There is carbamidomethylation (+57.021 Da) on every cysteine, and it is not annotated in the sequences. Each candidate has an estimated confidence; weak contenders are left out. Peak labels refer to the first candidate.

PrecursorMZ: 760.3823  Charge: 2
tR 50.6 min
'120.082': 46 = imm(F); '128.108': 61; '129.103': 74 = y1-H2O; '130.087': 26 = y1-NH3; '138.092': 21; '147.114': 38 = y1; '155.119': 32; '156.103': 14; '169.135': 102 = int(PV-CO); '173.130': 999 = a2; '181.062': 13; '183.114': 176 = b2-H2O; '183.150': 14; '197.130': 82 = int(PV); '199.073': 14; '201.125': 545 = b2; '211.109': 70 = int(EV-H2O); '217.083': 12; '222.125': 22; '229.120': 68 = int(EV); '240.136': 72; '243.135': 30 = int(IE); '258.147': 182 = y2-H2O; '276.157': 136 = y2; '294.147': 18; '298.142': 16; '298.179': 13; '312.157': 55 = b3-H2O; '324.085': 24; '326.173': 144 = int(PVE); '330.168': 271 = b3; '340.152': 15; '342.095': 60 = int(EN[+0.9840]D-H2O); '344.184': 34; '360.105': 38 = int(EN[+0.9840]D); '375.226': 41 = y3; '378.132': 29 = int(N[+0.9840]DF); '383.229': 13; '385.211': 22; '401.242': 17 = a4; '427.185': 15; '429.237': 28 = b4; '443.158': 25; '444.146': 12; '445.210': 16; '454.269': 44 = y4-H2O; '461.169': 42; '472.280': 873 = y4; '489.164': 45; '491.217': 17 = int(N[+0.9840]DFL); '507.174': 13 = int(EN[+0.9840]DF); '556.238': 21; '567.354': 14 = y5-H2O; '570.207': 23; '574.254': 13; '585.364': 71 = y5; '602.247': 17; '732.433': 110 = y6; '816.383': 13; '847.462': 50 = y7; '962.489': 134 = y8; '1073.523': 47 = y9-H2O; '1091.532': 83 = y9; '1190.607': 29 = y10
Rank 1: SIEVEN[+0.9840]DFLPVEK - 99%
Chemical formula: C68H106N14O25
Calculated mass: 1518.7454 Da
Explained intensity: 88%
Species: Homo sapiens
Measured neutral mass: 1518.750 Da
Residues whose order the peaks leave open: S1-I2

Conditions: The sample comes from Homo sapiens. Enzyme used for proteolysis: trypsin. Fragmentation technique: HCD.